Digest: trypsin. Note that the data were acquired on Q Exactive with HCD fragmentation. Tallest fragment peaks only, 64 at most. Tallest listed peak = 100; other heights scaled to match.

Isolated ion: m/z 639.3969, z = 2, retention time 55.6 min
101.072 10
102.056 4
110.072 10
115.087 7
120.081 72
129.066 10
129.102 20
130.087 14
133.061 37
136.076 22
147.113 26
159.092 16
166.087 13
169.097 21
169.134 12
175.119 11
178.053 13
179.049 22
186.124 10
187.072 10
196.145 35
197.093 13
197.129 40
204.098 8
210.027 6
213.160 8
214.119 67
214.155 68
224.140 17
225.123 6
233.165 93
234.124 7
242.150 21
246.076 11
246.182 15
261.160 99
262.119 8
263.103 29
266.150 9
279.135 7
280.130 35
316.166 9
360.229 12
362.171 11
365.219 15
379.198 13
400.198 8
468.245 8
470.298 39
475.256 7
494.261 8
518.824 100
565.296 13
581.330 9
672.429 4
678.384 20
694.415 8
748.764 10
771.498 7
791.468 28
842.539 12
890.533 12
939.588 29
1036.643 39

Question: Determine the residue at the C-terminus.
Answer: Lysine, symbol K.

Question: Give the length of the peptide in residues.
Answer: Residue count: 12.

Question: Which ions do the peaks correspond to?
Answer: 147.113 [y1] | 246.182 [y2] | 672.429 [y6] | 771.498 [y7] | 842.539 [y8] | 939.588 [y9] | 470.298 [y9 2+] | 1036.643 [y10] | 518.824 [y10 2+] | 242.150 [b2] | 129.102 [y1-H2O] | 130.087 [y1-NH3] | 224.140 [b2-H2O] | 225.123 [b2-NH3] | 101.072 [a1] | 214.155 [a2] | 266.150 [internal PPA] | 365.219 [internal PPAV] | 468.245 [internal PAVEA] | 494.261 [internal PPAVE] | 565.296 [internal PPAVEA] | 581.330 [internal PAVEAL] | 102.056 [immonium E]

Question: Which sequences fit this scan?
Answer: QLPPAVEALLVK (confidence 0.99)

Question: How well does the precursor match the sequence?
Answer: The deviation from the calculated m/z of 639.3950 is +3.0 ppm.

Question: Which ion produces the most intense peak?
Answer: m/z 518.824 is identified as y10 2+, representing the last 10 residues (PPAVEALLVK), charge 2+.

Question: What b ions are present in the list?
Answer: b2.

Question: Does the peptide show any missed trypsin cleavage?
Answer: No missed sites.